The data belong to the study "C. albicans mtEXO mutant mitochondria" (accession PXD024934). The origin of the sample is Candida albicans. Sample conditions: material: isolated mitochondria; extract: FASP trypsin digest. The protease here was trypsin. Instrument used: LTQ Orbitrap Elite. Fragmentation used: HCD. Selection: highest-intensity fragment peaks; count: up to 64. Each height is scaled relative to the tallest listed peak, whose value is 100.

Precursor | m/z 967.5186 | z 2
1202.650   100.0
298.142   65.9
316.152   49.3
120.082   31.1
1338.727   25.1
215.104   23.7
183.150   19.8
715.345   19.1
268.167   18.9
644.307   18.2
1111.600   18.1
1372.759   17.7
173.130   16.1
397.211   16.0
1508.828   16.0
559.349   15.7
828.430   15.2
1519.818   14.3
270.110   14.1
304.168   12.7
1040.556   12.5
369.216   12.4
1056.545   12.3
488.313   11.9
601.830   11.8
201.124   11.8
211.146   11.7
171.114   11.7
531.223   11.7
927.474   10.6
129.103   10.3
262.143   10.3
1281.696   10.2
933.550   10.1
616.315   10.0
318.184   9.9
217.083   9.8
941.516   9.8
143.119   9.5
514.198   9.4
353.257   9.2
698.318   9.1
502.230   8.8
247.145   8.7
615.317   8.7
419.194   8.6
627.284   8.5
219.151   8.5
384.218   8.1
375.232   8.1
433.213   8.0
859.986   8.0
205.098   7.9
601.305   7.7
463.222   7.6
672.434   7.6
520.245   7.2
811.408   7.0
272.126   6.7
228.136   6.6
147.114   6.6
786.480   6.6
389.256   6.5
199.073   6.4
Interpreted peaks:
147.114	y1 +K
262.143	y2 +D
488.313	y4 +LL
559.349	y5 +A
672.434	y6 +L
786.480	y7 +N
933.550	y8 +F
1202.650	y11 +PGD
601.830	y11++
1372.759	y13 +GL
1519.818	y14 +F
215.104	b2 +VD
316.152	b3 +T
129.103	y1-H2O
298.142	b3-H2O
397.211	b4-H2O
601.305	b6-H2O
143.119	int. GL-CO
171.114	int. GL
173.130	int. TV-CO
183.150	int. LP-CO
199.073	int. DT-H2O
201.124	int. TV
205.098	int. FG
211.146	int. LP
217.083	int. DT
219.151	int. VF-CO
228.136	int. NL
247.145	int. VF
268.167	int. GLP
270.110	int. PGD
304.168	int. VFG
318.184	int. FGL
463.222	int. DTVF
531.223	int. PGDFN
644.307	int. PGDFNL
120.082	imm(F)
Peptide: VDTVFGLPGDFNLALLDK - 99%
Modified residues: none
Monoisotopic mass: 1933.0197 Da
Matched intensity: 69%
Cleavages seen: 12 of 17